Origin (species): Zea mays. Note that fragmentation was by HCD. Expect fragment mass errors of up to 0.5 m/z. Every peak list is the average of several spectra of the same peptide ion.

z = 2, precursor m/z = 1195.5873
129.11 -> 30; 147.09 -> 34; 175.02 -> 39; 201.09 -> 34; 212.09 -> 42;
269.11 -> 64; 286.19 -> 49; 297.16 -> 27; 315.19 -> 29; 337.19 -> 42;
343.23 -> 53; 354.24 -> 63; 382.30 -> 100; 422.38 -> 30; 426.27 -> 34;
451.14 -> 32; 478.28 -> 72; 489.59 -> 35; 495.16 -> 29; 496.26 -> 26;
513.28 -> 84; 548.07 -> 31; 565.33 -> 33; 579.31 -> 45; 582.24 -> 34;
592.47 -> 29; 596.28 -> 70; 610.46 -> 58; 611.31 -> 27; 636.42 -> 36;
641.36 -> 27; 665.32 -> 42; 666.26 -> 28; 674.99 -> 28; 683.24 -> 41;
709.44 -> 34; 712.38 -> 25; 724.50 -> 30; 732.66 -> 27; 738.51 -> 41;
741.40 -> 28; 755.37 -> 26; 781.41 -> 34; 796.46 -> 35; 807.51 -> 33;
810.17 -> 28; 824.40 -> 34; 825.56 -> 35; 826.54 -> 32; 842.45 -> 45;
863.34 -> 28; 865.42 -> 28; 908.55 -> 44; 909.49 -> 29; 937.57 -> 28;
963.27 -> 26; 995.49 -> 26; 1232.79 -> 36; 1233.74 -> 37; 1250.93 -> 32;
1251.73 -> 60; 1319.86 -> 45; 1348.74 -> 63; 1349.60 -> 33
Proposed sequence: DLPNGLMTISPGSSGPAALST(+79.97)PVK - strong, 85% or DLPNGLMTISPGSSGPAALS(+79.97)TPVK - very weak, 5%
Same sequence; the site is what is uncertain.
Order taken from the database: D1-L6, I9-S10, G12-T21, P22-V23
Assignments for the first candidate:
ion	m/z
y1	147.09
y3	343.23
y13	1251.73
y14	1348.74
y14 2+	674.99
b6	610.46
b7	741.40
b8	842.45
y1-H2O	129.11
y4-H3PO4	426.27
y5-H3PO4	513.28
y9-H3PO4	865.42
b4-H2O	422.38
b6-H2O	592.47
b8-H2O	824.40
b9-H2O	937.57
a2	201.09
y6 or b7-NH3	724.50
y17 2+ or b8-NH3	825.56
y14 M+1	1349.60